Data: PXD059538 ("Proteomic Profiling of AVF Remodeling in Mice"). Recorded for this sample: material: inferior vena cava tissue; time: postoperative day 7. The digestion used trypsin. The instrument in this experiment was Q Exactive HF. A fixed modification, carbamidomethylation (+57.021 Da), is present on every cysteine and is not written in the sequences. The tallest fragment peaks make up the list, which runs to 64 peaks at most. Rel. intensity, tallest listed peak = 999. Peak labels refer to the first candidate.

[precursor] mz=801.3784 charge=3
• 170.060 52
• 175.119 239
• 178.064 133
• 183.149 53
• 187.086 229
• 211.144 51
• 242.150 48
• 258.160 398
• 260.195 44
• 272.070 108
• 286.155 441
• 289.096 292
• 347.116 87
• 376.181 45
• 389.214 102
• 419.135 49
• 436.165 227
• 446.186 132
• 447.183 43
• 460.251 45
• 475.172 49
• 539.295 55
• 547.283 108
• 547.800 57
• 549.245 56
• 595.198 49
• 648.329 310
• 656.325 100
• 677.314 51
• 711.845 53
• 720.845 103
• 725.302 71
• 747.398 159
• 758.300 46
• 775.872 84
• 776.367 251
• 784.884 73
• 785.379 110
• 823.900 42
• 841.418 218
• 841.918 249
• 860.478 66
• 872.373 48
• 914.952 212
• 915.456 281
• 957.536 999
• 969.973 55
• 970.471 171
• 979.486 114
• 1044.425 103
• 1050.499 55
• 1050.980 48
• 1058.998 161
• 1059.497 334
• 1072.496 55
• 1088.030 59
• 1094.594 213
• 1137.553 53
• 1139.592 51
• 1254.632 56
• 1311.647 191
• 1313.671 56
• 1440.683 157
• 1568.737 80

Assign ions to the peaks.
175.119 y(1)
183.149 internal PL-CO
211.144 internal PL
242.150 internal LQ
258.160 a(2)
286.155 b(2)
289.096 internal CQ
347.116 internal WC
389.214 y(3)
436.165 internal CQF
446.186 b(3)
460.251 y(4)
475.172 internal WCQ
547.283 y(5)
547.800 y(10)^2
549.245 internal CQFL
648.329 y(6)
656.325 y(12)^2
711.845 y(13)-H2O^2
720.845 y(13)^2
747.398 y(7)
775.872 y(14)-H2O^2
776.367 y(14)-NH3^2
784.884 y(14)^2
785.379 y(14)^2+i
841.418 y(15)^2
841.918 y(15)^2+i
860.478 y(8)
914.952 y(16)^2
915.456 y(16)^2+i
957.536 y(9)
969.973 y(17)-H2O^2
970.471 y(17)-NH3^2
1058.998 y(18)^2
1059.497 y(18)^2+i
1094.594 y(10)
1254.632 y(11)
1311.647 y(12)
1440.683 y(13)
1568.737 y(14)

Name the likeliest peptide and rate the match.
VWCQFLQEGCHPLVTSAVDR
Posterior probability: 0.90

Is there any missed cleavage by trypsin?
None.

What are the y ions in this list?
y1, y3, y4, y5, y6, y7, y8, y9, y10, y11, y12, y13, y14, y15, y16 and y18.

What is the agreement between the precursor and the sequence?
Taking 801.3842 as the calculated m/z, the error equals -7.2 ppm.

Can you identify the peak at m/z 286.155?
The identity of the m/z 286.155 peak is b(2): the first 2 residues (VW), charge 1+.